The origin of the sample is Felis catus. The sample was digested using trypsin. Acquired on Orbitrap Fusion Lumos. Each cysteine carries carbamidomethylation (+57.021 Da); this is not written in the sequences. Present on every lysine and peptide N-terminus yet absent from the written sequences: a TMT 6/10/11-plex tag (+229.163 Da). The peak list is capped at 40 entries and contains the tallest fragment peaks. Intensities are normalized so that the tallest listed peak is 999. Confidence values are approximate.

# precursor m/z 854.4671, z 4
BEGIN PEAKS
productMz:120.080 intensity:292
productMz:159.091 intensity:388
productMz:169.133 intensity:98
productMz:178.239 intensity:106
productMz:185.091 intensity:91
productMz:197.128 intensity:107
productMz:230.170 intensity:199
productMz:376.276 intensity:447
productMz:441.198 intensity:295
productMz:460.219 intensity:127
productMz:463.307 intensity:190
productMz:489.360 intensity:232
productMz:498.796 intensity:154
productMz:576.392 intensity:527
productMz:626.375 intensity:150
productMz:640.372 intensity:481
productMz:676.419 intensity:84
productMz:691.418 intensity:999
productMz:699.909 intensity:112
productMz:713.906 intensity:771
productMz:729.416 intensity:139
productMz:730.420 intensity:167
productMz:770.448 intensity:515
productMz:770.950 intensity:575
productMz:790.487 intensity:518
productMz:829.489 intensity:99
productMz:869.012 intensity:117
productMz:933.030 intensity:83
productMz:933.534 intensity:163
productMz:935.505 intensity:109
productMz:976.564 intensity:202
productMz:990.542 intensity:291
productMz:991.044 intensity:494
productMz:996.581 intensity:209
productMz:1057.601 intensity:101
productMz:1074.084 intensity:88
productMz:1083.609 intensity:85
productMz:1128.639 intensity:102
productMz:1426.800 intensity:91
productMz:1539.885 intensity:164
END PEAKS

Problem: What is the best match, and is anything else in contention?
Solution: RPVLWDSPVFLPVEDPSFQWVN(deam)SLK [0.99]

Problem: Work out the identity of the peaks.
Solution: imm. F at 120.080, imm. W at 159.091, PV-CO internal at 169.133, SP internal at 185.091, PV internal at 197.128, intact tag at 230.170, y1 at 376.276, PVED internal at 441.198, PSFQ internal at 460.219, y2 at 489.360, b6^2+ at 498.796, y3 at 576.392, b9^2+ at 640.372, y4 at 691.418, b10^2+ at 713.906, b11^2+ at 770.448, b11^2+ isotope at 770.950, y5 at 790.487, b14^2+ at 933.030, b14^2+ isotope at 933.534, y6 at 976.564, b15^2+ at 990.542, b15^2+ isotope at 991.044, b6 at 996.581, b7 at 1083.609, b10 at 1426.800, b11 at 1539.885

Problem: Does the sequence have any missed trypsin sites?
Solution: No site was missed.

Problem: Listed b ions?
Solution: b6, b7, b9, b10, b11, b14 and b15.